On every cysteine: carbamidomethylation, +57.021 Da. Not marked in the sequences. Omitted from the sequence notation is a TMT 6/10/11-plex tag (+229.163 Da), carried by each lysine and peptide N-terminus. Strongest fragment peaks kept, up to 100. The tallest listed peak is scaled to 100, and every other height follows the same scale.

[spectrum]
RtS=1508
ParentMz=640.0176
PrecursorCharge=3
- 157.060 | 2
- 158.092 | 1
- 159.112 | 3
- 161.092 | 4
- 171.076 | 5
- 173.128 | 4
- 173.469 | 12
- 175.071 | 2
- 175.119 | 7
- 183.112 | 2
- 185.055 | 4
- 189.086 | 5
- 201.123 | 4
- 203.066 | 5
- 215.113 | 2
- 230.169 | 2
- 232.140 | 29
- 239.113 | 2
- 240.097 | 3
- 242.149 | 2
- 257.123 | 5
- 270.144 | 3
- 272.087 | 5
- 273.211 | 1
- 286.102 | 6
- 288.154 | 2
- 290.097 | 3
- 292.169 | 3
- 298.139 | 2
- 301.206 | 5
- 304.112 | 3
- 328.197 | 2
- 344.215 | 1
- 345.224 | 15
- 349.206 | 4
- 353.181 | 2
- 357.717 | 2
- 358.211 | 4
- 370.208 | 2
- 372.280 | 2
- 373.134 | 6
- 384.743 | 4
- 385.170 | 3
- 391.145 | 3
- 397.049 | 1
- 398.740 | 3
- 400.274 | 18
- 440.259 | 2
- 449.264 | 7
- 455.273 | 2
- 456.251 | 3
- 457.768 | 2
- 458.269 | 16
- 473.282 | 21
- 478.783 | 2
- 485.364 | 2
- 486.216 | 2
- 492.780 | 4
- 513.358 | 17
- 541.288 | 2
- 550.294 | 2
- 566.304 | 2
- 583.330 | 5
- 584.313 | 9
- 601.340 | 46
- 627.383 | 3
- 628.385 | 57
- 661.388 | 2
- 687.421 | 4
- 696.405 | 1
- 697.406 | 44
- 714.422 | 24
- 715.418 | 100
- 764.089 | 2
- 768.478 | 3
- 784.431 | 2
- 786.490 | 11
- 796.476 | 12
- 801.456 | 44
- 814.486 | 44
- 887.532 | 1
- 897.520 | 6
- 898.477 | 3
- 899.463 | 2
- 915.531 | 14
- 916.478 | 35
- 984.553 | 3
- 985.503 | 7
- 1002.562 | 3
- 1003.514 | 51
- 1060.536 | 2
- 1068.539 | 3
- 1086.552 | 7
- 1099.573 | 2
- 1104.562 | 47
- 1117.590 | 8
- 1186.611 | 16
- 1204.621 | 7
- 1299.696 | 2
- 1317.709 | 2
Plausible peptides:
- AVIDSVTSDSIQQIGR	very strong, 99%
Mods: only the fixed ones; Intensity explained: 88%; Backbone bonds with an ion: 15 of 15; From protein: Branched-chain amino acid aminotransferase-like protein (CTHT_0055720, G0SC31); Protein's organism: Chaetomium thermophilum
Peak labels:
* 158.092 = y1-NH3
* 161.092 = internal TS-CO
* 171.076 = internal TS-H2O
* 173.128 = internal VT-CO
* 175.071 = internal DS-CO
* 175.119 = y1
* 183.112 = internal VT-H2O
* 185.055 = internal DS-H2O
* 189.086 = internal TS
* 201.123 = internal VT
* 203.066 = internal DS
* 215.113 = y2-NH3
* 230.169 = intact tag
* 232.140 = y2
* 242.149 = internal IQ
* 257.123 = internal QQ
* 270.144 = internal SVT-H2O
* 272.087 = internal SDS-H2O
* 273.211 = a1
* 286.102 = internal TSD-H2O
* 288.154 = internal SVT
* 290.097 = internal SDS
* 301.206 = b1
* 304.112 = internal TSD
* 328.197 = y3-NH3
* 345.224 = y3
* 349.206 = y6-NH3++
* 357.717 = y6++
* 370.208 = internal IQQ
* 372.280 = a2
* 391.145 = internal TSDS
* 400.274 = b2
* 455.273 = y4-H2O
* 456.251 = y4-NH3
* 473.282 = y4
* 485.364 = a3
* 513.358 = b3
* 584.313 = y5-NH3
* 601.340 = y5
* 628.385 = b4
* 687.421 = a5
* 697.406 = b5-H2O
* 714.422 = y6
* 715.418 = b5
* 784.431 = y7-NH3
* 786.490 = a6
* 796.476 = b6-H2O
* 801.456 = y7
* 814.486 = b6
* 887.532 = a7
* 897.520 = b7-H2O
* 898.477 = y8-H2O
* 899.463 = y8-NH3
* 915.531 = b7
* 916.478 = y8
* 984.553 = b8-H2O
* 985.503 = y9-H2O
* 1002.562 = b8
* 1003.514 = y9
* 1086.552 = y10-H2O
* 1099.573 = b9-H2O
* 1104.562 = y10
* 1117.590 = b9
* 1186.611 = b10-H2O
* 1204.621 = b10
* 1299.696 = b11-H2O
* 1317.709 = b11

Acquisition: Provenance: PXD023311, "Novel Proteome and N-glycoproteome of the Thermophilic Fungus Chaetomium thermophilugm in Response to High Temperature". The sample material stems from Thermochaetoides thermophila. The sample: strain: CGMCC 3.17990; material: mycelium; medium: CCM medium; time: 3 days growth; temperature: 30, 50 and 55 °C mixed in one TMT set; fraction: 4. Protease: trypsin. Acquisition: HCD on Q Exactive Plus.